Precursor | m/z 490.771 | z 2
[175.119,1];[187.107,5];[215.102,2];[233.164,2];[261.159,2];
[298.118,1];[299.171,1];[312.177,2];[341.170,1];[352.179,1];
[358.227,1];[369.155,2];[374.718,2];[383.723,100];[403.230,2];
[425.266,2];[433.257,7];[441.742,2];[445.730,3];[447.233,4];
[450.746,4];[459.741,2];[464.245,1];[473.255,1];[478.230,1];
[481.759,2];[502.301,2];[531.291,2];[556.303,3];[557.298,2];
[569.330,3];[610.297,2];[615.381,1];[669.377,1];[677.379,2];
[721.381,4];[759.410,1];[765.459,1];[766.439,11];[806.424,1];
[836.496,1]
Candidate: DVPLMLHR
Conf.: almost certain
Modifications: none | Calculated monoisotopic mass: 979.5273 Da | Matched intensity: 70% | Bond coverage: 6 of 7 | Stretches of unproven order: P3-L4
Identified fragments: {"175.119": "y(1)", "187.107": "a(2)", "215.102": "b(2)", "312.177": "y(2)", "383.723": "y(6)(2+)", "425.266": "y(3)", "433.257": "y(7)(2+)", "556.303": "y(4)", "766.439": "y(6)", "806.424": "b(7)"}

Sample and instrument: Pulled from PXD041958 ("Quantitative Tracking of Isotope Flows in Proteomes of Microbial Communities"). Conditions of this sample: organism: acid mine drainage microbial community; material: biofilm; time: time point 0; setting: laboratory bioreactor, 40 °C, aerobic. The proteins were cleaved with trypsin. The instrument was LTQ Orbitrap Velos, and the fragmentation method was CID.